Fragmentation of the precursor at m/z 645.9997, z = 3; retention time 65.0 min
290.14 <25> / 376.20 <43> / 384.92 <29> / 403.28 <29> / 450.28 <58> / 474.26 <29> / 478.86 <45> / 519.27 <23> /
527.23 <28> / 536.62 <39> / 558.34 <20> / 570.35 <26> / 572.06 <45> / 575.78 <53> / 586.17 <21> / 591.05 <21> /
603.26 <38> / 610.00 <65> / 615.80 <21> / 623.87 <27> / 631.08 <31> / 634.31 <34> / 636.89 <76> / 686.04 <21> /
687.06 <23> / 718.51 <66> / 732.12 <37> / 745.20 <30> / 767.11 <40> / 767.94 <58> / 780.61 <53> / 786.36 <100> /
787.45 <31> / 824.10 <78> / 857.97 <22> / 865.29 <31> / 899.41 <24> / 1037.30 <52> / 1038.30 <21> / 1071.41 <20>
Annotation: 290.14 y2; 403.28 y3; 474.26 y4; 603.26 y5; 718.51 y6; 865.29 y7; 1037.30 y9; 519.27 y9^2; 575.78 y10^2; 570.35 b3; 786.36 b5; 899.41 b6; 478.86 b7^2; 1071.41 b8; 536.62 b8^2; 610.00 b9^2; 732.12 b11^2; 767.11 b12^2; 824.10 b13^2; 586.17 y5-17; 527.23 b8-18^2; 787.45 b5 M+1; 1038.30 y9 M+1
Candidate peptides:
#1 [+229.1629]-IVQSEIGDFDEALDR (near certain, 99%)
Modifications: a TMT 6/10/11-plex tag on the N-terminus | Formula: C81[13C]4H135N20[15N]O30 | Theoretical neutral mass: 1934.9788 Da | Matched intensity: 60% | Bond coverage: 10 of 14 | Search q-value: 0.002 | Protein match: FERM, ARHGEF and pleckstrin domain-containing protein 1 (FARP1, Q9Y4F1) | Location: 163-177 | Species: Homo sapiens | Order taken from the database: I1-Q3, S4-E5, D14-R15

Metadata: Taxon: Homo sapiens. Doxycycline-induced AT1R-APEX cells, biotin-phenol/H2O2 labeling, TCA precipitation, streptavidin enrichment, LysC/trypsin on-bead digestion, SL-TMT labeling and pooling, Sep-Pak C18; Orbitrap Fusion / Fusion Lumos LC-MS/MS. Conditions of this sample: material: cells (streptavidin-enriched proximity-labeled proteins); genotype: doxycycline-inducible AT1R-APEX overexpression; extract: biotin-streptavidin enrichment; method: TMT multiplexed labeling, Orbitrap. The protease used was trypsin. Fragmentation used: CID. Fragment tolerance: 0.5 m/z.